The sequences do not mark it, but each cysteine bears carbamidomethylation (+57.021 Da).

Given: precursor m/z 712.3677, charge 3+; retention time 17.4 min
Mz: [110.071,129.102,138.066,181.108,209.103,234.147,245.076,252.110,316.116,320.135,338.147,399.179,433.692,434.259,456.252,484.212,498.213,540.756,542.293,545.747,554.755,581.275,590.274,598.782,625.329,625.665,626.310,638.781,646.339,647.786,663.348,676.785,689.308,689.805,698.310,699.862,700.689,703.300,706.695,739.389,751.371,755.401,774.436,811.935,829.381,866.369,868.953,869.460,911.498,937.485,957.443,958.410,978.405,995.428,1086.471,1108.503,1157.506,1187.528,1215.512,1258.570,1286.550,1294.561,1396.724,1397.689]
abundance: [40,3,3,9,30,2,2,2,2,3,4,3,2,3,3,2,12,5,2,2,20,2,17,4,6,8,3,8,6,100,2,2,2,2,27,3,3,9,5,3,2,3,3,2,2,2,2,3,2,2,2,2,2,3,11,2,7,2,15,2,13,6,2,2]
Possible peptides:
1. FNHNLLPSETAHKPDLSSK (99%)
Modified residues: none
Formula: C94H147N27O30
Precursor error: +0.3 ppm
Explained intensity: 23%
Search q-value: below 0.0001
Organism: Homo sapiens
Order not fixed by the main ion series: P7-E9, T10-A11, P14-D15, L16-S17, S18-K19
Identified fragments:
110.071 → immonium H
625.665 → y17 3+ isotope
646.339 → y6
625.329 → y17 3+
706.695 → prec-NH3 3+
399.179 → b3
774.436 → y7
869.460 → y16 2+ isotope
739.389 → b6
129.102 → y1-H2O
626.310 → b5
456.252 → y8 2+
755.401 → y14 2+
434.259 → y4
937.485 → y17 2+
911.498 → y8
811.935 → y15 2+
1396.724 → y13
868.953 → y16 2+
542.293 → y10 2+
234.147 → y2
663.348 → y18 3+

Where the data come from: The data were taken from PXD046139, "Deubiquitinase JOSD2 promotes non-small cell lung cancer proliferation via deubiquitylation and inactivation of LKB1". In terms of species, the sample is from Homo sapiens. Experimental condition: material: cell lysate affinity pull-down. Peptides were generated by digestion with trypsin. Recorded with HCD fragmentation (instrument: Q Exactive Plus).